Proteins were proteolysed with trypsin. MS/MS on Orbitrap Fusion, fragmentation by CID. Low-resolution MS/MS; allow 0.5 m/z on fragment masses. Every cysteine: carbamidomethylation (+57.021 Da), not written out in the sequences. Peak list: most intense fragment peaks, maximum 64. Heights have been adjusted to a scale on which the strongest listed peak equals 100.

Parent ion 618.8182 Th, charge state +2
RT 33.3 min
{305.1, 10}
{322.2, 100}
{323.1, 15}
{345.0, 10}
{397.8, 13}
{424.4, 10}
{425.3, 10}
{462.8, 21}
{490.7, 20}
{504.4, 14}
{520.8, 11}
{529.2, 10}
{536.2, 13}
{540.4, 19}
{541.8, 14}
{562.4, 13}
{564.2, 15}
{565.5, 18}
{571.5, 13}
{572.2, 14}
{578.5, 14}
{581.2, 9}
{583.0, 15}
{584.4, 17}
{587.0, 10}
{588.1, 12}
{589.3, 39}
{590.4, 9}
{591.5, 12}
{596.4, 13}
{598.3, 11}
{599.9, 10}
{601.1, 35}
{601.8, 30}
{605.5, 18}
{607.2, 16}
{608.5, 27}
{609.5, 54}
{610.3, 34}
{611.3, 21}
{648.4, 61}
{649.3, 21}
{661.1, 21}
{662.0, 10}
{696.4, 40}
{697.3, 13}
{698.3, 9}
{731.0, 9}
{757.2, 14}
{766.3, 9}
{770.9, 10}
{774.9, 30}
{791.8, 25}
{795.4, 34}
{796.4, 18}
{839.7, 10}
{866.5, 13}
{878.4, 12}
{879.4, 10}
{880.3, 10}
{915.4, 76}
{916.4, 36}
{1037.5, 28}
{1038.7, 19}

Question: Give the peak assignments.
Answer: y2 322.2, y5 648.4, y6 795.4, y7 866.5, y8++ 490.7, y9 1037.5, b6 589.3, b9 915.4, y2-NH3 305.1, prec-H2O++ 609.5, b6 isotope 590.4, y5 isotope 649.3, y6 isotope 796.4, b9 isotope 916.4, y9 isotope 1038.7

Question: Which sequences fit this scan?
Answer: AKGNAFPNDFR
Chance of being right: 99%